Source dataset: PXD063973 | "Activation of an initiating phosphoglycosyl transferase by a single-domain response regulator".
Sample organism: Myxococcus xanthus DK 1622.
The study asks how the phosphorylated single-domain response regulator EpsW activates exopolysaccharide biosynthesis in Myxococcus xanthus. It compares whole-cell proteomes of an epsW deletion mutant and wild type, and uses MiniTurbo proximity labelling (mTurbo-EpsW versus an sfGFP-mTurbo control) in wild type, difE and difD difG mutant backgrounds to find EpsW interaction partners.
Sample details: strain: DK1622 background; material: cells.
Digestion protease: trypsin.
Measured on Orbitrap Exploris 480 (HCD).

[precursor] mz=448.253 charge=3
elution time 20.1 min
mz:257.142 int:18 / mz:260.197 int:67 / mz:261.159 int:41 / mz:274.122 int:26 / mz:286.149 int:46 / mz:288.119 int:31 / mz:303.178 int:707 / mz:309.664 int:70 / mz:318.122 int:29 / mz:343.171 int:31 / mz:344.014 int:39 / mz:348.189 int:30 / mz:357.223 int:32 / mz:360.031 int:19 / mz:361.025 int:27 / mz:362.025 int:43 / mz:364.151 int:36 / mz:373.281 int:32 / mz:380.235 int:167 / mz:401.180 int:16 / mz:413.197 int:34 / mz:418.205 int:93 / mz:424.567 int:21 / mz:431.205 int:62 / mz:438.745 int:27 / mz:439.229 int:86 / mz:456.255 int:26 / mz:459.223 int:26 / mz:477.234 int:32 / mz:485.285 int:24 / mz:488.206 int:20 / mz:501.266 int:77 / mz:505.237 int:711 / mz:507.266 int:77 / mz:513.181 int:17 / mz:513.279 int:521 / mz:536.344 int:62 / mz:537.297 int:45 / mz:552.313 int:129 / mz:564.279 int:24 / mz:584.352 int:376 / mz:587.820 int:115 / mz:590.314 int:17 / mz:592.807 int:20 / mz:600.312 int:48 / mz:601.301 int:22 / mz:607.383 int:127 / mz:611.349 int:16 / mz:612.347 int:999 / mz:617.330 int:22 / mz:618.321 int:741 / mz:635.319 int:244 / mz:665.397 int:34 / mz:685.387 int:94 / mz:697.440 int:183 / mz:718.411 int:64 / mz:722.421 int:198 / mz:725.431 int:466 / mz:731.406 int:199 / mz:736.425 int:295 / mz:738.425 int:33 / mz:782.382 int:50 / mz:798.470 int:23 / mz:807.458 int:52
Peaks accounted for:
303.178  y2 +QR
418.205  y3 +D
505.237  y4 +S
618.321  y5 +L
309.664  y5++
731.406  y6 +I
343.171  b3 +RGE
456.255  b4 +I
513.279  b5 +G
257.142  b5++
612.347  b6 +V
725.431  b7 +I
286.149  y2-NH3
401.180  y3-NH3
488.206  y4-NH3
600.312  y5-H2O
439.229  b4-NH3
485.285  a5
584.352  a6
697.440  a7
Hits:
1) RGEIGVILSDQR	almost certain, 99%
Elemental formula: C56H99N19O19 | Calculated monoisotopic mass: 1341.7365 Da | Bonds covered: 8 of 11 | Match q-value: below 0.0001 | Neutral mass: 1341.737 Da | Residues the ladder does not order: R1-E3, Q11-R12